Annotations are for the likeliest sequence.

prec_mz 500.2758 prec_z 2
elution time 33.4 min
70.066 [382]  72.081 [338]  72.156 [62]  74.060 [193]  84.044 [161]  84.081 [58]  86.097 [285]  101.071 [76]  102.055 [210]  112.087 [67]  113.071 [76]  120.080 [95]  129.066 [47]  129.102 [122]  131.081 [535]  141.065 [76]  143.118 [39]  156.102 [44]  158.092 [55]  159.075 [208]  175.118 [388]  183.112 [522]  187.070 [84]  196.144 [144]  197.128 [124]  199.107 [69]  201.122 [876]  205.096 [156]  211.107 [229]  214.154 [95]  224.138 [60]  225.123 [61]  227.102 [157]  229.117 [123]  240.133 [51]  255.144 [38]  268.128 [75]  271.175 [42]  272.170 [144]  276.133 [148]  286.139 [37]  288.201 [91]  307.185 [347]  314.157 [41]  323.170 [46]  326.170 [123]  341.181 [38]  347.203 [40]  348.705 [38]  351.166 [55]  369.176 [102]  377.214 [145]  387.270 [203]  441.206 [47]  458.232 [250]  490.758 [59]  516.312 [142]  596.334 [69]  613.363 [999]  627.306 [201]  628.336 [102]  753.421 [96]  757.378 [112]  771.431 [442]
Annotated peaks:
175.12 → y1+ +R
288.20 → y2+ +L
387.27 → y3+ +V
516.31 → y4+ +E
613.36 → y5+ +P
307.19 → y5++
771.43 → y7+ +GT
229.12 → b2+ +EV
286.14 → b3+ +G
158.09 → y1-NH3+
271.18 → y2-NH3+
596.33 → y5-NH3+
348.71 → y6-H2O++
753.42 → y7-H2O+
377.21 → y7-H2O++
211.11 → b2-H2O+
268.13 → b3-H2O+
369.18 → b4-H2O+
102.06 → a1+
201.12 → a2+
131.08 → int GT-CO
141.07 → int GT-H2O
159.08 → int GT
199.11 → int TP
227.10 → int PE
326.17 → int PEV
70.07 → imm P
72.08 → imm V
74.06 → imm T
84.04 → imm E-H2O
86.10 → imm L/I
112.09 → imm R-NH3
Peptide call: EVGTPEVLR
Conf.: very strong, 99%
PTMs: none; Molecular formula: C43H74N12O15; Monoisotopic mass: 998.5397 Da; Precursor error: -2.6 ppm; Explained intensity: 69%; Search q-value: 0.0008; Taxon: Nitrospira moscoviensis

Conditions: The biological material was derived from Nitrospira moscoviensis. Conditions of this sample: run type: fraction series; strain: M-1; genome: NZ_CP011801.1; material: cells; medium: NOB mineral salts medium with nitrite; setting: membrane bioreactor, steady state; extract: soluble protein fraction, high pH reversed-phase fractionated; fraction: high pH fraction 2. The proteins underwent trypsin digestion. The measurements were made on Q Exactive.